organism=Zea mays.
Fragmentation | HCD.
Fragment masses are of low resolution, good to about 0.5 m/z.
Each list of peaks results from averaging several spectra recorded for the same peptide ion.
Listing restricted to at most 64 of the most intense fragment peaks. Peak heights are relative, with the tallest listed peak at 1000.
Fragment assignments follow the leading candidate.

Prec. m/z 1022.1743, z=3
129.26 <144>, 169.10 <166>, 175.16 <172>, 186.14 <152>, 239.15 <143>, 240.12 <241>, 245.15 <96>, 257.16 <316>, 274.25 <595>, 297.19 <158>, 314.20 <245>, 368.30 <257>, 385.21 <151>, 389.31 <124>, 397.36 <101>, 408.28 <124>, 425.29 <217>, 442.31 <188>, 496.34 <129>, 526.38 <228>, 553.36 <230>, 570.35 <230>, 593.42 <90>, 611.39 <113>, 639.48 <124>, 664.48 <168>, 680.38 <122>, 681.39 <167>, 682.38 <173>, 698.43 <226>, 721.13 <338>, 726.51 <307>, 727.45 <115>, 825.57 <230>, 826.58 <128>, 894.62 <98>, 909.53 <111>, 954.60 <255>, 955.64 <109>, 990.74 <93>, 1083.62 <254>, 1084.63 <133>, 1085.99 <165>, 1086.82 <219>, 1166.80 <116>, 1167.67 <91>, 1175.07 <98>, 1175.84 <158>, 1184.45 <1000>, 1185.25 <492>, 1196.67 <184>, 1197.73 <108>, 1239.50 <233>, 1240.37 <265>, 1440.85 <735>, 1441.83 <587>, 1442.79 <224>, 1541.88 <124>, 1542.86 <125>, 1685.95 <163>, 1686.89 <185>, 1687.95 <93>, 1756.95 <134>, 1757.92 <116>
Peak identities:
m/z 175.16: y1 +R
m/z 274.25: y2 +V
m/z 389.31: y3 +D
m/z 526.38: y4 +H
m/z 639.48: y5 +L
m/z 726.51: y6 +S
m/z 825.57: y7 +V
m/z 954.60: y8 +E
m/z 1083.62: y9 +E
m/z 1196.67: y10 +L
m/z 1440.85: y12 +PF
m/z 721.13: y12^2
m/z 1541.88: y13 +T
m/z 1685.95: y15 +GS
m/z 1756.95: y16 +A
m/z 1085.99: y22^2
m/z 1184.45: y24^2 +PV
m/z 186.14: b2 +GQ
m/z 314.20: b3 +Q
m/z 442.31: b4 +Q
m/z 570.35: b5 +Q
m/z 698.43: b6 +Q
m/z 894.62: b8 +PV
m/z 257.16: y2-NH3
m/z 169.10: b2-NH3
m/z 297.19: b3-NH3
m/z 425.29: b4-NH3
m/z 553.36: b5-NH3
m/z 680.38: b6-H2O
m/z 681.39: b6-NH3 or b15-H2O^2
m/z 727.45: y6 iso1
m/z 826.58: y7 iso1
m/z 955.64: y8 iso1
m/z 1084.63: y9 iso1
m/z 1197.73: y10 iso1
m/z 1441.83: y12 iso1
m/z 1542.86: y13 iso1
m/z 1686.89: y15 iso1
m/z 1757.92: y16 iso1
Top candidate: GQQQQQPVGGGTAAAGSTPFLEEVSLHDVR, 0.99
Mods: none | Share of listed intensity explained: 69% | Residues the ladder does not order: G1-Q2, P7-V8, G9-A14, G16-S17, P19-F20